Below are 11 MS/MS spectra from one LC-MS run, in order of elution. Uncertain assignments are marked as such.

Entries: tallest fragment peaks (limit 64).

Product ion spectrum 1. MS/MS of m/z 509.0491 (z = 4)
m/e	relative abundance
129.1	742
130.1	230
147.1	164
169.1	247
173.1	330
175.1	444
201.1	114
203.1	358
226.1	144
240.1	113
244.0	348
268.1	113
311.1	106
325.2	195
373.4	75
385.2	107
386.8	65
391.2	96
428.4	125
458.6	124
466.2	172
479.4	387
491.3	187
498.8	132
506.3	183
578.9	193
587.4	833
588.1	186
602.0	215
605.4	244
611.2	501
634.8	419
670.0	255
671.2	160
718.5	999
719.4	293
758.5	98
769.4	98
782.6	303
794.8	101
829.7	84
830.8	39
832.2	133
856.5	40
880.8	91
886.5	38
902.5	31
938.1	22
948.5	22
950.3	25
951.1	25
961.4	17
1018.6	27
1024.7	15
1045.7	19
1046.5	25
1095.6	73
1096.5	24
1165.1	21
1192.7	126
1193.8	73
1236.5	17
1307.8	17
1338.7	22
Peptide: MAAPVKPPATRPKPTVFPK (near certain, 98%)
Bonds covered: 10 of 18; Neutral mass: 2032.167 Da
Peak labels: 718.5 (y13(2+)) | 587.4 (y16(3+)) | 129.1 (y1-18) | 611.2 (y17(3+)) | 175.1 (a2) | 634.8 (y18(3+)) | 479.4 (y13(3+)) | 203.1 (b2) | 244.0 (y2) | 782.6 (y14(2+)) | 670.0 (y12(2+)) | 147.1 (y1) | 226.1 (y2-18) | 832.2 (y15(2+)) | 391.2 (y3) | 880.8 (y16(2+)) | 373.4 (y3-18) | 886.5 (b17-18(2+)) | 1338.7 (y12)

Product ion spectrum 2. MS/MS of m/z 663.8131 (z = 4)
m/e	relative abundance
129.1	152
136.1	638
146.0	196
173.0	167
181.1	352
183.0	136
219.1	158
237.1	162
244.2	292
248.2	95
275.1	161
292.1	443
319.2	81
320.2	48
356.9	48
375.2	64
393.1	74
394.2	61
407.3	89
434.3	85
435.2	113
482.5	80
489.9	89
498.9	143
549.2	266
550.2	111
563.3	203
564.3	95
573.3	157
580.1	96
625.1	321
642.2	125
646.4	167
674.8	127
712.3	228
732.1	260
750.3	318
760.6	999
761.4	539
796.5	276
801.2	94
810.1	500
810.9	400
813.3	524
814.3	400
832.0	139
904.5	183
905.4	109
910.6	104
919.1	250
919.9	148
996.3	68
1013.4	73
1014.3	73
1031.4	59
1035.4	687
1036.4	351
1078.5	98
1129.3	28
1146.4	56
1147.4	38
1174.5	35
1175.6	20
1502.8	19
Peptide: ASVLQMDSSIFLDDDSNQPMPVSR (likely, 80%)
Neutral mass: 2651.223 Da
Peak labels: 181.1 (y3(2+)) | 244.2 (y2-18) | 796.5 (y7-18) | 919.9 (b17(2+)) | 1014.3 (b10-18) | 1146.4 (b21(2+))

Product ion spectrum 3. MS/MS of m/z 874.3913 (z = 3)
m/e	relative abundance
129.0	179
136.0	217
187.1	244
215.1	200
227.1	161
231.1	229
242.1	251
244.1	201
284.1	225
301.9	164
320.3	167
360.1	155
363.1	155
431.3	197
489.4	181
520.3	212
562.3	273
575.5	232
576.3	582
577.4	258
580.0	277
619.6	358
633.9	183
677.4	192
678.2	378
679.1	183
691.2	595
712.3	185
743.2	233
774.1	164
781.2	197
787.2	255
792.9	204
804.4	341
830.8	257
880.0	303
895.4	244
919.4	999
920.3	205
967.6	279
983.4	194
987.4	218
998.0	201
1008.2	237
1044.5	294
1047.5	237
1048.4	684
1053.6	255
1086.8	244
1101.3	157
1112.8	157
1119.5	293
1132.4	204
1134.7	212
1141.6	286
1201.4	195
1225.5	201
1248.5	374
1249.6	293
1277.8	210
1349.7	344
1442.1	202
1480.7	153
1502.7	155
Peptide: LQQHQNM[Oxidation]SASMTEAEDLDGGSLSR (likely, 80%) / LQQHQNMSASM[Oxidation]TEAEDLDGGSLSR (long shot, 10%)
Neutral mass: 2620.152 Da
Peak labels (top candidate): 919.4 (y9) | 1048.4 (y10) | 691.2 (y7) | 576.3 (y6) | 678.2 (b12-18(2+)) | 1248.5 (y12) | 1349.7 (y13) | 804.4 (y8) | 1249.6 (y12+i) | 1119.5 (y11) | 1141.6 (b10) | 577.4 (y6+i) | 787.2 (b14(2+)) | 242.1 (b2) | 920.3 (y9+i) | 244.1 (y2-18) | 983.4 (b8) | 1502.7 (b13) | 1480.7 (y14)

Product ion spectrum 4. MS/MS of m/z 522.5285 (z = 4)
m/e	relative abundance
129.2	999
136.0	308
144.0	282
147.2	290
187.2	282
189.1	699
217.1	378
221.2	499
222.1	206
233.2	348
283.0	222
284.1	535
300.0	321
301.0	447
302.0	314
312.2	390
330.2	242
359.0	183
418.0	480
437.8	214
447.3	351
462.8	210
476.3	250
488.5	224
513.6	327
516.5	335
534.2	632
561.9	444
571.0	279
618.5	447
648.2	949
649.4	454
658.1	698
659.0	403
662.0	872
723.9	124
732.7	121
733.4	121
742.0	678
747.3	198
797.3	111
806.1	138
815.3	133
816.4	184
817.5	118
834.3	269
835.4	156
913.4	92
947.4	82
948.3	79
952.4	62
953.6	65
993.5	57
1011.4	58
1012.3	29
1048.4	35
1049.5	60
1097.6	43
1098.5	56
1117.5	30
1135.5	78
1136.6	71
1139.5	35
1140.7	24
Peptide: DTLFKPLHSTLSVNSYHK (near certain, 99%)
Bonds covered: 16 of 17; Neutral mass: 2086.085 Da
Peak labels: 129.2 (y1-18) | 648.2 (y5) | 662.0 (b12-18(2+)) | 189.1 (a2) | 658.1 (y17(3+)) | 742.0 (y13(2+)) | 534.2 (y4) | 284.1 (y2) | 649.4 (y5+i) | 561.9 (b10-18(2+)) | 217.1 (b2) | 447.3 (y3) | 136.0 (Y immonium) | 147.2 (y1) | 571.0 (b10(2+)) | 834.3 (y7) | 330.2 (b3) | 462.8 (y12(3+)) | 747.3 (y6) | 816.4 (y7-18) | 835.4 (y7+i) | 806.1 (y14(2+)) | 817.5 (y7-18+i) | 947.4 (y8) | 1135.5 (y10) | 1136.6 (y10+i) | 952.4 (b8) | 1048.4 (y9) | 1140.7 (b10)

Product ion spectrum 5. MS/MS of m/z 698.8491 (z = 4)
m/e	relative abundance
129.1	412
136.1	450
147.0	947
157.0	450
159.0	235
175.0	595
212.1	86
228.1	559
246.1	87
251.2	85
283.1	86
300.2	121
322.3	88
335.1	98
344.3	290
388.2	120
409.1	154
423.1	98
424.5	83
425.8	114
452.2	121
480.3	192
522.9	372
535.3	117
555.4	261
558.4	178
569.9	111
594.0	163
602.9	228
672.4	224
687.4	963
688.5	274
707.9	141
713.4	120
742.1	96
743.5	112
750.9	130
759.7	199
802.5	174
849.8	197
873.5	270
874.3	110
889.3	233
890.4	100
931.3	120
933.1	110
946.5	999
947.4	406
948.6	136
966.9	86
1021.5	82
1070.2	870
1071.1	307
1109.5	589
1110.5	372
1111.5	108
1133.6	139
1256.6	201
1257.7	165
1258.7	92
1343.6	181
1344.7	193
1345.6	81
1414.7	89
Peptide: SSASAIHPPGSLTTAASFYGSDPSDLKK (near certain, 99%)
Bonds covered: 14 of 27; Neutral mass: 2791.367 Da
Peak labels: 946.5 (y9) | 687.4 (y6) | 147.0 (y1 or a2) | 1070.2 (y21(2+)) | 175.0 (b2) | 1109.5 (y10) | 228.1 (b3-18) | 157.0 (b2-18) | 136.1 (Y immonium) | 129.1 (y1-18) | 947.4 (y9+i) | 1110.5 (y10+i) | 344.3 (y6(2+)) | 688.5 (y6+i) | 873.5 (y26(3+)) | 555.4 (y10(2+)) | 889.3 (y8) | 672.4 (y12(2+)) | 1256.6 (y11) | 759.7 (y22(3+) or b17-18(2+)) | 849.8 (y25(3+)) | 1343.6 (y12) | 802.5 (y7) | 1257.7 (y11+i) | 707.9 (y13(2+) or y21-18(3+)) | 388.2 (y3) | 743.5 (y14(2+)) | 890.4 (y8+i) | 1414.7 (y13) | 246.1 (b3) | 1021.5 (y20(2+))

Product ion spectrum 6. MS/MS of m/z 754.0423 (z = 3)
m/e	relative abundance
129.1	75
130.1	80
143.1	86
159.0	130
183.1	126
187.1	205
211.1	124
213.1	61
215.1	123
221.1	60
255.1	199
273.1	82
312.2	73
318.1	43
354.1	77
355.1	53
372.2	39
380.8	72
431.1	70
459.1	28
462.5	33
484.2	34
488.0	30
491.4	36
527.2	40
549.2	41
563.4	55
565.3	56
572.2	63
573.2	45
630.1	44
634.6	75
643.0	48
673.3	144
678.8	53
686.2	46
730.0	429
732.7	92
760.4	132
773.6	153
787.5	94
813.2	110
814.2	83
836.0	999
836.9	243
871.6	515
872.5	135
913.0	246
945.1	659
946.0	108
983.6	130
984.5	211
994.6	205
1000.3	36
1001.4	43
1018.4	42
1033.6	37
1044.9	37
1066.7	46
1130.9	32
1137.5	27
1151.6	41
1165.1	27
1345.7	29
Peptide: NGTVM[Oxidation]APDLPEMLDLAGTRSR (near certain, 99%)
Bonds covered: 8 of 20; Neutral mass: 2259.105 Da
Peak labels: 836.0 (y15(2+)) | 945.1 (y17(2+)) | 871.6 (y16(2+) or b17(2+)) | 730.0 (y13(2+)) | 913.0 (b18-18(2+)) | 994.6 (y18(2+)) | 255.1 (b3-18) | 673.3 (y12(2+)) | 760.4 (y7) | 787.5 (y14(2+)) | 273.1 (b3) | 354.1 (b4-18) | 380.8 (y7(2+)) | 572.2 (b6-18) | 372.2 (b4) | 1000.3 (b19(2+)) | 1345.7 (y12)

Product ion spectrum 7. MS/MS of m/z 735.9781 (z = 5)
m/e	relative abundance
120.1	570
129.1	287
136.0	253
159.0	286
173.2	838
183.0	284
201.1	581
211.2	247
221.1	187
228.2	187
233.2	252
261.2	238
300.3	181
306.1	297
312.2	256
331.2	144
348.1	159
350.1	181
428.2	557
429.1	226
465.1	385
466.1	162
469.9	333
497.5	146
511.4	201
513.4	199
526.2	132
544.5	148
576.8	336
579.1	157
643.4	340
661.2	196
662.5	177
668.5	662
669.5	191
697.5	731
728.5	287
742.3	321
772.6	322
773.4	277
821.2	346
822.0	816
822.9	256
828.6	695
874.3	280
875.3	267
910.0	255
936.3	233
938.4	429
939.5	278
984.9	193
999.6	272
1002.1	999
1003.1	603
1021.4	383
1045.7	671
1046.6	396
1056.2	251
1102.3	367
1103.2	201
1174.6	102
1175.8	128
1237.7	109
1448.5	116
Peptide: TVVDESENFFSAFLSPSDAHTIQKSPVVSKPPSK (near certain, 99%)
Bonds covered: 15 of 33; Neutral mass: 3674.854 Da
Peak labels: 1002.1 (y19(2+)) | 173.2 (a2) | 697.5 (y20(3+)) | 1045.7 (y20(2+)) | 668.5 (y19(3+)) | 201.1 (b2) | 120.1 (F immonium) | 428.2 (y4) | 938.4 (y9) | 1021.4 (b9) | 1102.3 (y21(2+)) | 643.4 (y6) | 469.9 (y9(2+)) | 742.3 (y7) | 129.1 (y1-18) | 183.0 (b2-18) | 874.3 (b8) | 939.5 (y9+i) | 910.0 (y17(2+)) | 429.1 (y4+i) | 513.4 (y10(2+)) | 300.3 (b3) | 331.2 (y3) | 526.2 (b5-18) | 1175.8 (y22(2+))

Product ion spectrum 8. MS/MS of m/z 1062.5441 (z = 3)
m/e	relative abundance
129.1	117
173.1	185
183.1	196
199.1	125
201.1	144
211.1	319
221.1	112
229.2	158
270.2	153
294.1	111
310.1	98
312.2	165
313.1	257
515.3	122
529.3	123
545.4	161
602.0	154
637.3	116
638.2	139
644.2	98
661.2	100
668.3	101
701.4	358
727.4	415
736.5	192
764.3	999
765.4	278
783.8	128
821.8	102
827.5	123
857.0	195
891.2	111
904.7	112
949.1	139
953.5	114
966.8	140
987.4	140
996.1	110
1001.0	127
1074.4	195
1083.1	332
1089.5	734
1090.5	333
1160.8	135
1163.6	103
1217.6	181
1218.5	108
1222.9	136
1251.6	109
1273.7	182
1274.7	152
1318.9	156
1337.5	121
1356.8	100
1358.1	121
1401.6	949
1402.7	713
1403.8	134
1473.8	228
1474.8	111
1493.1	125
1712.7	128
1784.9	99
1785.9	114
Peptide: SLPGSALELRYSQAPTLPSGAPLDPYGAGSGR (very likely, 90%)
Bonds covered: 7 of 31; Neutral mass: 3184.610 Da
Peak labels: 764.3 (y8) | 1401.6 (y15) | 1089.5 (y11) | 727.4 (a8) | 701.4 (y15(2+)) | 1090.5 (y11+i) | 765.4 (y8+i) | 1473.8 (b14) | 183.1 (b2-18) | 857.0 (y18(2+)) | 173.1 (a2) | 1217.6 (y13) | 545.4 (y11(2+)) | 270.2 (a3) | 201.1 (b2) | 1712.7 (y18) | 1493.1 (y30(2+)) | 827.5 (b16-18(2+)) | 1337.5 (y26(2+)) | 1785.9 (b17+i) | 1474.8 (b14+i) | 996.1 (y30(3+)) | 1251.6 (b25-17(2+) or b25-18(2+)) | 1218.5 (y13+i) | 1784.9 (b17)

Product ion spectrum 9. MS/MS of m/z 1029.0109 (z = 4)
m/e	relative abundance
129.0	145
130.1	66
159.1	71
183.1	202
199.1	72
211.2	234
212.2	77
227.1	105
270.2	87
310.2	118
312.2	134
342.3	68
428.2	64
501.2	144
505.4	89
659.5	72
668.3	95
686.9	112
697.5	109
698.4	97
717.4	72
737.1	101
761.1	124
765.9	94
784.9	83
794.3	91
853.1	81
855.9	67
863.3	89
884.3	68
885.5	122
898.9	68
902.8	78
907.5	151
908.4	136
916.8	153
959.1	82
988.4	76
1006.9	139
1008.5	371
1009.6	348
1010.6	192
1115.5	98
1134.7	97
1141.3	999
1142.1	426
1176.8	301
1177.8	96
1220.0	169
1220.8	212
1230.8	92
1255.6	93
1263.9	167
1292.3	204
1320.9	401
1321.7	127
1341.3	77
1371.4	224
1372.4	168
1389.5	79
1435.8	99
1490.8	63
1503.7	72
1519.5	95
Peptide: GKAEDPEGTTEQETGGSSAPEPLEVIKEVVSEDGTVVTIK (very likely, 90%)
Bonds covered: 13 of 39; Neutral mass: 4112.014 Da
Peak labels: 1141.3 (y21(2+)) | 1320.9 (y26(2+)) | 1176.8 (y22(2+)) | 1371.4 (y27(2+)) | 1292.3 (y25(2+)) | 1220.0 (y23(2+)) | 1263.9 (y24(2+)) | 916.8 (b19(2+)) | 129.0 (y1-18 or b3(2+)) | 501.2 (b5) | 761.1 (y21(3+)) | 885.5 (b9) | 686.9 (b13(2+)) | 1435.8 (y28(2+)) | 1115.5 (b11) | 765.9 (b15(2+)) | 794.3 (b16(2+)) | 784.9 (y22(3+)) | 1503.7 (y14) | 717.4 (y7) | 1490.8 (y29-18(2+))

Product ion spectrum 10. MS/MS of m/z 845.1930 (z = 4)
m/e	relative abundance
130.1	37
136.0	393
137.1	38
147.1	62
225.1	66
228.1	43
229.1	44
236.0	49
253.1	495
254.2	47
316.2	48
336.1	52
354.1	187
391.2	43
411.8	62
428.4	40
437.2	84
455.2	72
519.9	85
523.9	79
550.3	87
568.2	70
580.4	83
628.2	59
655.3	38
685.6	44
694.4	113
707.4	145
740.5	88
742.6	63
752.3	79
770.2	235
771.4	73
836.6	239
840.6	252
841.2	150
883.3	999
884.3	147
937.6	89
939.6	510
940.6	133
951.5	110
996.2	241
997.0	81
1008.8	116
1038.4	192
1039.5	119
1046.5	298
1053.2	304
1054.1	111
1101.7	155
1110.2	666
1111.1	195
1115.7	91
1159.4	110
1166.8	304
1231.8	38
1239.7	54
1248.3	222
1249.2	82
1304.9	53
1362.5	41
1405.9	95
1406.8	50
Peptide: DHTTLSDIYLNNIIPRFVQVSEDSGRLFK (near certain, 99%)
Bonds covered: 17 of 28; Neutral mass: 3376.743 Da
Peak labels: 883.3 (y15(2+) or b8) | 1110.2 (y19(2+)) | 939.6 (y16(2+)) | 253.1 (b2) | 136.0 (Y immonium) | 1053.2 (y18(2+)) | 1166.8 (y20(2+)) | 1046.5 (b9) | 996.2 (y17(2+)) | 770.2 (b7) | 1248.3 (y21(2+)) | 1038.4 (y9) | 354.1 (b3) | 707.4 (y6) | 1039.5 (y9+i) | 694.4 (b12(2+)) | 951.5 (y8) | 1159.4 (b10) | 1405.9 (y24(2+)) | 937.6 (y24(3+)) | 740.5 (y19(3+)) | 550.3 (b5-18) | 519.9 (y9(2+)) | 437.2 (b4-18) | 580.4 (b10(2+)) | 523.9 (b9(2+)) | 752.3 (b7-18) | 771.4 (b7+i) | 455.2 (b4) | 568.2 (b5) | 225.1 (a2) | 147.1 (y1) | 411.8 (y7(2+)) | 1304.9 (y22(2+)) | 336.1 (b3-18) | 236.0 (b2-17) | 228.1 (b4(2+)) | 1362.5 (y23(2+)) | 655.3 (b6) | 130.1 (y1-17)

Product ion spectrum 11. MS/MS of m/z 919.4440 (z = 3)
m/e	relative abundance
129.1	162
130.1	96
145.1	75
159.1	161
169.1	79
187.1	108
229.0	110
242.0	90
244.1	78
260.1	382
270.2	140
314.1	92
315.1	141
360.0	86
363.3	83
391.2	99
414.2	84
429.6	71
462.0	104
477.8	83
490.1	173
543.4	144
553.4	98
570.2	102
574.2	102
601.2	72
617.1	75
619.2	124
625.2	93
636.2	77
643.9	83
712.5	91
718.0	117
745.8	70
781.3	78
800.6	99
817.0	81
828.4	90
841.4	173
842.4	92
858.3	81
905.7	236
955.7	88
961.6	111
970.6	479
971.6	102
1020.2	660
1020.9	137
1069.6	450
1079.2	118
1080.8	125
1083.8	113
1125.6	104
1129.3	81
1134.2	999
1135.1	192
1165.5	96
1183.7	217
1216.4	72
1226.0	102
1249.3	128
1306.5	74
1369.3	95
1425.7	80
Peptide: SGDMVEVVEEGAEGLWYVRDLTSSK (very likely, 90%)
Bonds covered: 8 of 24; Neutral mass: 2755.310 Da
Peak labels: 1134.2 (y20(2+)) | 1020.2 (y18(2+)) | 970.6 (y17(2+)) | 1069.6 (y19(2+)) | 260.1 (b3) | 905.7 (y8 or y16(2+)) | 1183.7 (y21(2+)) | 841.4 (y15(2+)) | 490.1 (b5) | 129.1 (y1-18) | 159.1 (W immonium) | 1249.3 (y22(2+)) | 619.2 (b6) | 961.6 (y17-18(2+)) | 391.2 (b4) | 242.0 (b3-18) | 145.1 (b2) | 1306.5 (y23(2+)) | 601.2 (b6-18)

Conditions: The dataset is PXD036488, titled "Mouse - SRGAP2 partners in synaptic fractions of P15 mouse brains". Origin (species): Mus musculus. The protease used was trypsin. Instrument: Orbitrap Fusion, HCD. Fragments were measured at unit resolution, so match them within 0.5 m/z.